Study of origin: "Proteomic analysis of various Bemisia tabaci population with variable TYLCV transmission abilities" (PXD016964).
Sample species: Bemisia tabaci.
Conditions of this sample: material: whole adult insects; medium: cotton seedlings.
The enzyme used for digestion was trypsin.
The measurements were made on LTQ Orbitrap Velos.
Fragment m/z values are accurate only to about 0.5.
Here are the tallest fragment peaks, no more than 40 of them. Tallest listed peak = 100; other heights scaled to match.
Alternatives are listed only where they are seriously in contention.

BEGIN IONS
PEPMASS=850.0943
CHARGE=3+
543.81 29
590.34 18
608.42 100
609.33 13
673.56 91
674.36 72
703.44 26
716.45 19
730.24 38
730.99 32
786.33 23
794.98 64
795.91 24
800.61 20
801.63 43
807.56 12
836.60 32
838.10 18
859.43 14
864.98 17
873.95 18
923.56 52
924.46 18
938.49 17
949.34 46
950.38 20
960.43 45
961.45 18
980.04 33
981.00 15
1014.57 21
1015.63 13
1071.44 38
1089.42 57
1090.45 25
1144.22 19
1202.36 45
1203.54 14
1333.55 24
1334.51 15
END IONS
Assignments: b10++ at 608.42 | b11++ at 673.56 | b13++ at 794.98 | y10 at 1089.42 | b16++ at 923.56 | b8 at 949.34 | y11 at 1202.36 | y9 at 960.43 | b21+++ at 801.63 | b12++ at 730.24 | b17++ at 980.04 | b9++ at 543.81 | y6 at 703.44 | y10 M+1 at 1090.45 | y12 at 1333.55 | b7 at 786.33 | b18-H2O++ at 1014.57 | y14++ at 800.61 | b8 M+1 at 950.38 | b20++ at 1144.22 | y5 at 590.34 | y9 M+1 at 961.45 | b15++ at 873.95 | b15-H2O++ at 864.98 | y16++ at 938.49 | y12 M+1 at 1334.51 | y11 M+1 at 1203.54 | y8 at 859.43
Potential peptides:
1) TREGNDLYHEMIETGVISLKDK | almost certain, 99%
Mods: none
Chemical formula: C109H178N30O38S
Theoretical neutral mass: 2547.2639 Da
Precursor mass error: -1.1 ppm
From protein: ATP synthase subunit beta (BEMITA_LOCUS2140, A0A9P0A2J4)
Residues: 232-253
Protein's organism: Bemisia tabaci
Residues whose order the peaks leave open: T1-D6, S18-K20